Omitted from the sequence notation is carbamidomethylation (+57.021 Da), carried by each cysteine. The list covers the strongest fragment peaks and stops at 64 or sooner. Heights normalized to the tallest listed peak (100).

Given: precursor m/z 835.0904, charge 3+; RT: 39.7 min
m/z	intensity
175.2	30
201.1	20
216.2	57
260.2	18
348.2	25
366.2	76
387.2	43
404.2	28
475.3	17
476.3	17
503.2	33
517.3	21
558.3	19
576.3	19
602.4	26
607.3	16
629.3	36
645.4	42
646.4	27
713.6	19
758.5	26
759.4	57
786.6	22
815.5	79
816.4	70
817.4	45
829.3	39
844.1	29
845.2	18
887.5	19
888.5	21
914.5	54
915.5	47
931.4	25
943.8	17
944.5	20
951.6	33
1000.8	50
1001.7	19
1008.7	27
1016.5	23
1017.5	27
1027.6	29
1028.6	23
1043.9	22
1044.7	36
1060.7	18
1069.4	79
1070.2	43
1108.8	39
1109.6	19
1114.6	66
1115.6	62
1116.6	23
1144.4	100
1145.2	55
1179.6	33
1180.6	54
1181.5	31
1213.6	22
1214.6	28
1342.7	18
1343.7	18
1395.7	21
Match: DLHHVDVDKTEVSLVWNKPDR picked at isotope +1 [90%]
Modified residues: none; Molecular formula: C110H172N32O35; Matched intensity: 40%; Observed mass: 2502.249 Da (M+1 peak); Residues whose order the peaks leave open: D1-H3, D6-V7, K9-T10, N17-K18, P19-D20
Fragment ions:
815.5: y6
1069.4: y18^2+
366.2: b3
1114.6: y9
914.5: y7
1000.8: y17^2+
387.2: y3
645.4: b11^2+
629.3: y5
503.2: b4
175.2: y1
1027.6: y8
844.1: y14^2+
602.4: b5
931.4: b8
348.2: b3-H2O
1028.6: y8 iso1
1213.6: y10
786.6: y13^2+
201.1: a2
1343.7: y11 iso1
1342.7: y11
475.3: a4
607.3: y10^2+

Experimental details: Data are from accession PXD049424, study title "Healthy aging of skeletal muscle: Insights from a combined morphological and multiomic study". The analysed material came from Homo sapiens. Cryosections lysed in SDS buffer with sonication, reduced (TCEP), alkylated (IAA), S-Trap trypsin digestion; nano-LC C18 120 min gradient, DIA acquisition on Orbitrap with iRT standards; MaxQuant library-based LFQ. Experimental condition: material: skeletal muscle biopsy; clinical group: healthy (no neuromuscular disorder); extract: whole tissue protein lysate, tryptic digest. The protease used was trypsin. Spectra from Orbitrap Fusion Lumos, fragmentation method HCD. Fragments were measured at unit resolution, so match them within 0.5 m/z.